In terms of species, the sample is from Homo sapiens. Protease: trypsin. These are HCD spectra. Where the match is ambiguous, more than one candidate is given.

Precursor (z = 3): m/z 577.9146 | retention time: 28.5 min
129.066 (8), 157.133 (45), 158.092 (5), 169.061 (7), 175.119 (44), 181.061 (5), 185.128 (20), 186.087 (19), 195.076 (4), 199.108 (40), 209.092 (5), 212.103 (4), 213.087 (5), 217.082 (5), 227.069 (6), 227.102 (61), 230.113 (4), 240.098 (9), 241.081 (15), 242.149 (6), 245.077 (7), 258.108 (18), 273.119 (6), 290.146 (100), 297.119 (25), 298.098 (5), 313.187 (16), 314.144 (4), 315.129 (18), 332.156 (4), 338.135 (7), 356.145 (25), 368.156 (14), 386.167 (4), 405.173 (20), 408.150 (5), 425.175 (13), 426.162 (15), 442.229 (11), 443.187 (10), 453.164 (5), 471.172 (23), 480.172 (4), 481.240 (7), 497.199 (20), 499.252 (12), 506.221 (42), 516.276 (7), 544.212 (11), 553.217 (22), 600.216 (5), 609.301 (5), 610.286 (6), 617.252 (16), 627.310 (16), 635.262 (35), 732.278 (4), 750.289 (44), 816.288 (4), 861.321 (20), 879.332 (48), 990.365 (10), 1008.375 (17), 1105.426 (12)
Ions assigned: 157.133 (a2), 158.092 (y1-NH3), 175.119 (y1), 185.128 (b2), 186.087 (int. GQ), 199.108 (int. PE-CO), 209.092 (int. PE-H2O), 217.082 (int. TD), 227.102 (int. PE), 230.113 (int. QE-CO), 240.098 (int. QE-H2O), 242.149 (int. LQ), 245.077 (int. ED), 258.108 (int. QE), 273.119 (y2-NH3), 290.146 (y2), 297.119 (int. QEG-H2O), 313.187 (b3), 315.129 (int. QEG), 338.135 (int. PEE-H2O), 356.145 (int. PEE), 405.173 (y3), 442.229 (b4), 443.187 (int. QEGQ), 471.172 (int. PEED), 481.240 (b5-H2O), 499.252 (b5), 506.221 (y4), 544.212 (y9-H2O 2+), 553.217 (y9 2+), 600.216 (int. PEEDE), 609.301 (b6-H2O), 610.286 (b6-NH3), 617.252 (y10 2+), 627.310 (b6), 635.262 (y5), 732.278 (y6-H2O), 750.289 (y6), 861.321 (y7-H2O), 879.332 (y7), 990.365 (y8-H2O), 1008.375 (y8), 1105.426 (y9)
Candidates:
1. ALQEGQPEEDETDDR | 0.99
Precursor error: -0.7 ppm; Share of listed intensity explained: 85%; Cleavages seen: 13 of 14